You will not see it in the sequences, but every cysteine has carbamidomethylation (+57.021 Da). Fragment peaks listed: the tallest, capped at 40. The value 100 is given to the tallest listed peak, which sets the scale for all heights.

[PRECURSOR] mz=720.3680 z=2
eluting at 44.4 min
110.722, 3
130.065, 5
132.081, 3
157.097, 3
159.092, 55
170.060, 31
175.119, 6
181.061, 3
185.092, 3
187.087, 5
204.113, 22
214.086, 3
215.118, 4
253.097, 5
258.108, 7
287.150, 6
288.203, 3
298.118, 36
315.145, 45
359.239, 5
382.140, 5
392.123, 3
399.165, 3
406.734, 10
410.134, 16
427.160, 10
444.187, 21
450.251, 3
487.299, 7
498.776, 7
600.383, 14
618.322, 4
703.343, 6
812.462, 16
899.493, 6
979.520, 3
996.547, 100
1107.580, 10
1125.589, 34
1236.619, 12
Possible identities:
* WQEPSPDIQALR (almost certain)
Molecular formula: C64H98N18O20
Backbone bonds with an ion: 9 of 11
From protein: Cytochrome c oxidase subunit 4 (PSYICH_LOCUS10883, A0A9P0D333)
Organism: Psylliodes chrysocephalus
Precursor neutral mass: 1438.721 Da
Order not fixed by the main ion series: W1-Q2, P6-D7
Assignments: y1 +R at 175.119, y2 +L at 288.203, y3 +A at 359.239, y4 +Q at 487.299, y5 +I at 600.383, y7 +PD at 812.462, y7²⁺ at 406.734, y8 +S at 899.493, y8²⁺ at 450.251, y9 +P at 996.547, y9²⁺ at 498.776, y10 +E at 1125.589, b2 +WQ at 315.145, b3 +E at 444.187, y9-NH3 at 979.520, y10-H2O at 1107.580, y11-NH3 at 1236.619, y11-H2O²⁺ at 618.322, b2-NH3 at 298.118, b3-NH3 at 427.160, a2 at 287.150, int PS-CO at 157.097, int PS at 185.092, int QE at 258.108, Imm-W at 159.092

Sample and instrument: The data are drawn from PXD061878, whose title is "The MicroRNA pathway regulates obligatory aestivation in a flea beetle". This sample is of Psylliodes chrysocephalus origin. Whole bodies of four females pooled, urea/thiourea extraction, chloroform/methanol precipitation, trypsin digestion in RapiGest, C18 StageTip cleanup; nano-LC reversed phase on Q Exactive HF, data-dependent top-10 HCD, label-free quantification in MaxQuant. Experimental condition: material: whole body, adult females (pool of 4). Protease used: trypsin. Fragmentation: HCD.